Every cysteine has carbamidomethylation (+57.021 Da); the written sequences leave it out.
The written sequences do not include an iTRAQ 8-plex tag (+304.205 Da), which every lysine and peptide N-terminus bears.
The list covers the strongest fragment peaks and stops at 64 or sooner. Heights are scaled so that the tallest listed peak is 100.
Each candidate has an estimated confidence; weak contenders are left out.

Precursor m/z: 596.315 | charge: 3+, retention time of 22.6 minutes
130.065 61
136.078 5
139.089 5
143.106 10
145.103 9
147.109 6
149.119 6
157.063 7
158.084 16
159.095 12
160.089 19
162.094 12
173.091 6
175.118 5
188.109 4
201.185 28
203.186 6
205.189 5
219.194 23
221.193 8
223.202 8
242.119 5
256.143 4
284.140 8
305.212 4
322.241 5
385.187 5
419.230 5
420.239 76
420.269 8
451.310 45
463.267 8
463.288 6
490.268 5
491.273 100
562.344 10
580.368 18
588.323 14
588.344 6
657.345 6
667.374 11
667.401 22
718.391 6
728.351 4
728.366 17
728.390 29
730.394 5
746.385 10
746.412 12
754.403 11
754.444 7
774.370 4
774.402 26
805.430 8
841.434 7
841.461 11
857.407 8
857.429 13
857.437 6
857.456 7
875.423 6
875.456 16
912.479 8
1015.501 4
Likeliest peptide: DAPWTASSSEK
Certainty: very strong
Molecular formula: C64[13C]14H123N19[15N]2O26 | Backbone bonds with an ion: 9 of 10 | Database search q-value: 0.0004 | Protein match: Vigilin (HDLBP, A0ABI7XHM9) | Position in protein: 1230-1240 | Species: Felis catus | Observed mass: 1785.923 Da | Order not fixed by the main ion series: none
Assignments:
* 451.310 = y(1)
* 580.368 = y(2)
* 667.401 = y(3)
* 841.461 = y(5)
* 912.479 = y(6)
* 420.239 = b(1)
* 491.273 = b(2)
* 588.323 = b(3)
* 774.402 = b(4)
* 875.456 = b(5)
* 562.344 = y(2)-H2O
* 857.437 = b(5)-H2O
* 1015.501 = b(7)-H2O
* 463.288 = a(2)
* 746.412 = a(4)
* 173.091 = internal-TA
* 256.143 = internal-PW-CO
* 284.140 = internal-PW
* 385.187 = internal-PWT
* 305.212 = intact tag

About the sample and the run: This sample is of Felis catus origin. Experimental condition: time: 7 days post-infection. Proteolysis was carried out with trypsin. The mass spectrometer was TripleTOF 5600.